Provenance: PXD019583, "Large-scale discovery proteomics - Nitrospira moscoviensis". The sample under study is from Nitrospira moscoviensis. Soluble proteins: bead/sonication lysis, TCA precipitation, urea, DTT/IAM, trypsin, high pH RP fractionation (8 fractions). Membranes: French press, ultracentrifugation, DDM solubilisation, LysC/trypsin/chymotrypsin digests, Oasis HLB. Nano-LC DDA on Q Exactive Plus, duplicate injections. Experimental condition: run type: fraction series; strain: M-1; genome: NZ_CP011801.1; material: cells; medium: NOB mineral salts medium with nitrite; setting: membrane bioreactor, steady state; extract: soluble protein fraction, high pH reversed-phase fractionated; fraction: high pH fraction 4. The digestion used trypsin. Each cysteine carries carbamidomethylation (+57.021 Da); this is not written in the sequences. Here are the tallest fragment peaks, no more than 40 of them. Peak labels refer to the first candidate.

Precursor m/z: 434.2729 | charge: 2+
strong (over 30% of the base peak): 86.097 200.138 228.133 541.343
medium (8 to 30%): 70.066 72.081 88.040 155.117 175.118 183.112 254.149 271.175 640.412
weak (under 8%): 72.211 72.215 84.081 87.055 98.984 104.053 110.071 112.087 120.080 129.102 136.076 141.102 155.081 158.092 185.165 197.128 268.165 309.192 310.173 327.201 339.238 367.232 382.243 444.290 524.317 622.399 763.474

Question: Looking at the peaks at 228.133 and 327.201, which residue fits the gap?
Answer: Observed difference: 99.068. Matching residue: valine (V). Residue mass: 99.068.

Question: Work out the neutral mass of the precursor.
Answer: By the relation M = (m/z − 1.00728) × 2, M is 866.531 Da.

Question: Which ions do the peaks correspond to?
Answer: 70.07: immonium P; 72.08: immonium V; 86.10: immonium L/I; 87.06: a1; 112.09: immonium R-17; 155.08: int. PG; 158.09: y1-17; 175.12: y1; 197.13: int. VP; 200.14: a2; 228.13: b2; 254.15: int. VPG; 271.18: y5^2; 309.19: b3-18; 310.17: b3-17; 327.20: b3; 367.23: int. IVPG; 444.29: y4; 524.32: y5-17; 541.34: y5; 640.41: y6

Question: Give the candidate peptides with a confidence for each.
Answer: NIVPGVIR - very strong, 99%

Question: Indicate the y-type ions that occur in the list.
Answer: y1, y4, y5 and y6.

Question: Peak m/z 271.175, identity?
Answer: Assignment for m/z 271.175: y5^2, i.e. the last 5 residues (PGVIR), charge 2+.

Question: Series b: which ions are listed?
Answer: b2 and b3.